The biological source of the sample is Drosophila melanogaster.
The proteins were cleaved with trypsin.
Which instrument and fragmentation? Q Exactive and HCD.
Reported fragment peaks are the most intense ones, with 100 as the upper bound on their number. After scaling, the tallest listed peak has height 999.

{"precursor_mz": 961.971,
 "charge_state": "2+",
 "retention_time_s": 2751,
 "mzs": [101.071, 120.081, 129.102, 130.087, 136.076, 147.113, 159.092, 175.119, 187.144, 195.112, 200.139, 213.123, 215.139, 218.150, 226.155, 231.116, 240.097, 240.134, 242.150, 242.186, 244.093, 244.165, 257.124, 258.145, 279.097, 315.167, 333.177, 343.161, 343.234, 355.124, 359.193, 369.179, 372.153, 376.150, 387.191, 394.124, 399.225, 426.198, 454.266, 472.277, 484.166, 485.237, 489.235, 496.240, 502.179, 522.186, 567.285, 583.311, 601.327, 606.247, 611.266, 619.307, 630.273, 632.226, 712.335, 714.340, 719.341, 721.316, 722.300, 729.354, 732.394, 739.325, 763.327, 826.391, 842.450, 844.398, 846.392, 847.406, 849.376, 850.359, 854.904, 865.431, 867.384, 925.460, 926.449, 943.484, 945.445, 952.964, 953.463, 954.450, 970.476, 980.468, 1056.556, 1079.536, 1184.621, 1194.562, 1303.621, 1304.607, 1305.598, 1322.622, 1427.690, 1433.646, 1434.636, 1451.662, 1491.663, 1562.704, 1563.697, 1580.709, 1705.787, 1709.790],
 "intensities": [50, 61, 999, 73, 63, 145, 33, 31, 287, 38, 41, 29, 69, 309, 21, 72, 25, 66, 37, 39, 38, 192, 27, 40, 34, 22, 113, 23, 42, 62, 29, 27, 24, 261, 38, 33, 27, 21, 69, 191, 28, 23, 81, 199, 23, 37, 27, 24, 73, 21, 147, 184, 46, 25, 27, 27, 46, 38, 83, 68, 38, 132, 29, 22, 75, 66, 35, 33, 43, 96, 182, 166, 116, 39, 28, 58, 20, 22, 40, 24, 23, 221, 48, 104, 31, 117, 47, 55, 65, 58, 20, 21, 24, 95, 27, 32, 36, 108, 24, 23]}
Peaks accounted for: 147.113 (y1), 218.150 (y2), 333.177 (y3), 496.240 (y4), 611.266 (y5), 739.325 (y6), 867.384 (y7), 980.468 (y8), 1079.536 (y9), 1194.562 (y10), 1322.622 (y11), 1451.662 (y12), 1580.709 (y13), 854.904 (y14 2+), 215.139 (b2), 343.234 (b3), 472.277 (b4), 844.398 (b7), 1056.556 (b9), 1184.621 (b10), 1427.690 (b12), 1705.787 (b14), 129.102 (y1-H2O), 130.087 (y1-NH3), 200.139 (y2-H2O), 315.167 (y3-H2O), 721.316 (y6-H2O), 722.300 (y6-NH3), 849.376 (y7-H2O), 850.359 (y7-NH3), 1304.607 (y11-H2O), 1305.598 (y11-NH3), 1433.646 (y12-H2O), 1434.636 (y12-NH3), 1562.704 (y13-H2O), 846.392 (y14-NH3 2+), 454.266 (b4-H2O), 583.311 (b5-H2O), 826.391 (b7-H2O), 925.460 (b8-H2O), 926.449 (b8-NH3), 187.144 (a2), 952.964 (precursor-H2O 2+), 953.463 (precursor-NH3 2+), 240.134 (int KE-H2O), 242.150 (int LQ), 242.186 (int LK), 244.093 (int QD), 257.124 (int QQ), 258.145 (int KE), 279.097 (int DY), 343.161 (int QDV), 372.153 (int QQD), 394.124 (int DYD), 485.237 (int LQQD), 502.179 (int EEQD), 522.186 (int QDYD), 101.071 (Imm-Q), 136.076 (Imm-Y), 1563.697 (y13-H2O iso1)
Candidates: {"TLKEEQDVLQQDYDAK": "99%"}
Formula: C82H131N21O32
Theoretical neutral mass: 1921.9269 Da
Observed mass: 1921.927 Da
Residues whose order the peaks leave open: T1-L2